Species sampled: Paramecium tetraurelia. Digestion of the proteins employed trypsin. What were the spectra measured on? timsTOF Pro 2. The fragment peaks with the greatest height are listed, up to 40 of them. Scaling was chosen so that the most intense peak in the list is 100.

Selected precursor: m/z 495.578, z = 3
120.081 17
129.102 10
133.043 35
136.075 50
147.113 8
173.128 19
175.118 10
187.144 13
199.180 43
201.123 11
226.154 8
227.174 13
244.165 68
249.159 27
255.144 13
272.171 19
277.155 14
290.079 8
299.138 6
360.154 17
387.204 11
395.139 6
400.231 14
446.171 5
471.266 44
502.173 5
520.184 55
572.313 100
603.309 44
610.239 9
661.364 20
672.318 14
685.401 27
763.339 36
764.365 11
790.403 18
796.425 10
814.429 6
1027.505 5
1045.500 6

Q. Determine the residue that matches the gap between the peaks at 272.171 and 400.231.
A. The gap equals 128.060 and corresponds to glutamine (Q), which has a residue mass of 128.059.

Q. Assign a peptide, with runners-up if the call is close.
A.
* LYYAC[Carbamidomethyl]ELTAQPR - 99%

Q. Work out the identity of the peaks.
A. immonium C(cam) 133.043; immonium Y 136.075; y1 175.118; a2 249.159; y2-NH3 255.144; y2 272.171; b2 277.155; internal-C[Carbamidomethyl]E 290.079; internal-YAC[Carbamidomethyl] 395.139; y3 400.231; y4 471.266; y5 572.313; y6 685.401; y7-H2O 796.425; y7 814.429; y9-H2O 1027.505; y9 1045.500

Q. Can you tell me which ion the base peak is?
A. The peak at m/z 572.313 is y5: the last 5 residues (TAQPR), charge 1+.

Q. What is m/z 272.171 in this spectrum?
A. That's y2 at m/z 272.171, in other words the last 2 residues (PR), charge 1+.

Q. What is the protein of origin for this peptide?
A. Tr-type G domain-containing protein (GSPATT00037624001, A0CEH0), residues 700 to 711 (shared; other genes: 5).

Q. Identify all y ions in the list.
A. y1, y2, y3, y4, y5, y6, y7 and y9.